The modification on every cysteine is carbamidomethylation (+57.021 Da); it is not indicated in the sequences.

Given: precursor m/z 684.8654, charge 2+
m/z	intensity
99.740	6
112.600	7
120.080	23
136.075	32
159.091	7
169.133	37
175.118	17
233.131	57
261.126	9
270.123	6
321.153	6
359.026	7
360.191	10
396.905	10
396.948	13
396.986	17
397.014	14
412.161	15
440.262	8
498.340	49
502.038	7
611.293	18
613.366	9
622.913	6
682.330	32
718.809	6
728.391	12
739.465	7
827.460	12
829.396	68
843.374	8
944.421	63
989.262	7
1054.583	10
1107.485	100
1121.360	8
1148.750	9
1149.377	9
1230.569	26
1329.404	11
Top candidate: QWNLVDDPLLR
Confidence: 0.99
Modifications: none; Elemental formula: C62H97N17O18; Mass error: -2.6 ppm; Share of listed intensity explained: 17%; Backbone bonds with an ion: 6 of 10; Precursor neutral mass: 1367.716 Da
Fragment matches: 175.118 y1; 498.340 y4; 613.366 y5; 728.391 y6; 827.460 y7; 1054.583 y9; 412.161 b3-NH3; 159.091 imm(W)
Probable second peptide in the scan: M[+15.9949]LYDFASWYR (2+), giving 261.126 b2; 611.293 y4; 682.330 y5; 829.396 y6; 944.421 y7; 1107.485 y8

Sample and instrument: The sample analysed here came from Schistosoma mansoni. Recorded for this sample: material: esophageal fragment of adult worm; time: adult, 45 days after mouse infection. The proteins underwent trypsin digestion. Measured on Q Exactive HF.